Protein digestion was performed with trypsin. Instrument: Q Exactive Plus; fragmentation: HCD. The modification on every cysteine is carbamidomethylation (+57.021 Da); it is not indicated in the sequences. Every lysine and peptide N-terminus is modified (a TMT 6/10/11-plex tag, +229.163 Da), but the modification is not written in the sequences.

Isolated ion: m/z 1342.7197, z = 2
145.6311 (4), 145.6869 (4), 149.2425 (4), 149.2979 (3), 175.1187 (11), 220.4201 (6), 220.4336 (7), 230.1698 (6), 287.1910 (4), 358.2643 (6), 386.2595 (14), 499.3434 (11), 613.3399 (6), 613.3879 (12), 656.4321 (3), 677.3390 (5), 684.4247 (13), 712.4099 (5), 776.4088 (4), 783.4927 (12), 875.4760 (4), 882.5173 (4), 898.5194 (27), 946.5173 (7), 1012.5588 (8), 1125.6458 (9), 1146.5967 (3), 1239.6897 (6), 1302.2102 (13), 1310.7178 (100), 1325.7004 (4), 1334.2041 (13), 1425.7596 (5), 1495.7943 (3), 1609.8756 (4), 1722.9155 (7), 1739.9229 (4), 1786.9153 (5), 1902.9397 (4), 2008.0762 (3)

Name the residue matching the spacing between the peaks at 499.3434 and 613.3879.
gap=114.0445; residue=asparagine (N); residue mass=114.0429

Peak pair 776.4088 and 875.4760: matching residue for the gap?
Spacing 99.0672 -> valine (V), residue mass 99.0684.

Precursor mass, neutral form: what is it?
The calculation (m/z − 1.00728) × 2 returns 2683.425 Da.

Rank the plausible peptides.
  GVLNAVDNINGEIAEAVVGM[Oxidation]NAIR - 99%

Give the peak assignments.
1310.7178,precursor-CH4SO++
898.5194,b7
386.2595,b2
1334.2041,precursor-NH3++
684.4247,b5
613.3879,b4
783.4927,b6
175.1187,y1
499.3434,b3
1125.6458,b9
1012.5588,b8
1722.9155,y17-CH4SO
946.5173,y9
613.3399,y6-CH4SO
358.2643,a2
1239.6897,b10
230.1698,whole tag
677.3390,y6
712.4099,y7-CH4SO
1786.9153,y17
1425.7596,b12
776.4088,y7
882.5173,y9-CH4SO
1609.8756,b14
287.1910,b1
875.4760,y8
1495.7943,y15-CH4SO
1146.5967,y11
2008.0762,b18
656.4321,a5

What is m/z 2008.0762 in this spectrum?
The ion b18 accounts for m/z 2008.0762: the first 18 residues (GVLNAVDNINGEIAEAVV), charge 1+.

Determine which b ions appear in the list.
b1, b2, b3, b4, b5, b6, b7, b8, b9, b10, b12, b14 and b18.

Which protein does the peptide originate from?
Enolase (eno, A0A6P1ZJP1), residues 63 to 86.